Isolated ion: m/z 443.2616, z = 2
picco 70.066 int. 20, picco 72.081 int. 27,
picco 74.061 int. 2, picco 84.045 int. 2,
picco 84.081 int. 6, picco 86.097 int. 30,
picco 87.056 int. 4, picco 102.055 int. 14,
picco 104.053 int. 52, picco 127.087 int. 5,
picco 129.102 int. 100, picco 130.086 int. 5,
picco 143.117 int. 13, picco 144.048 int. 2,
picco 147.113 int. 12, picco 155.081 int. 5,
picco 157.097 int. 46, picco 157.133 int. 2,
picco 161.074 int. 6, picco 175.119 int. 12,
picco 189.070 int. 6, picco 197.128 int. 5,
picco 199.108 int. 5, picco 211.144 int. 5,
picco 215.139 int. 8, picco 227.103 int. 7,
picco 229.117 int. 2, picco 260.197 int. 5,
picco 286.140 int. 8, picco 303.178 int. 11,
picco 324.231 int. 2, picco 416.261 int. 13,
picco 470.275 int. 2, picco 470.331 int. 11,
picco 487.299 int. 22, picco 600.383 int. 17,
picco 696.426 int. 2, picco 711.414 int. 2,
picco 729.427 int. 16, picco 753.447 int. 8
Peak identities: 72.081 V immonium, 84.045 E-H2O immonium, 86.097 L/I immonium, 102.055 E immonium, 129.102 a2, 157.097 b2, 175.119 y1, 229.117 int. VE, 286.140 b3, 303.178 y2, 416.261 y3, 470.275 y4-NH3, 487.299 y4, 600.383 y5, 729.427 y6
Possible peptides:
1. GVELAIQR	confident, 99%
Calculated mass: 884.5080 Da | Mass error: +0.8 ppm | Bond coverage: 6 of 7 | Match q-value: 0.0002 | Taxon: Escherichia coli | Precursor neutral mass: 884.509 Da | Stretches of unproven order: G1-V2

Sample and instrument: Species: Escherichia coli. Recorded for this sample: run type: fraction series; material: cells; pool: peptides of all growth temperatures (37°C and 42°C); extract: high pH reversed-phase peptide fraction. Digest: trypsin. The instrument in this experiment was Q Exactive.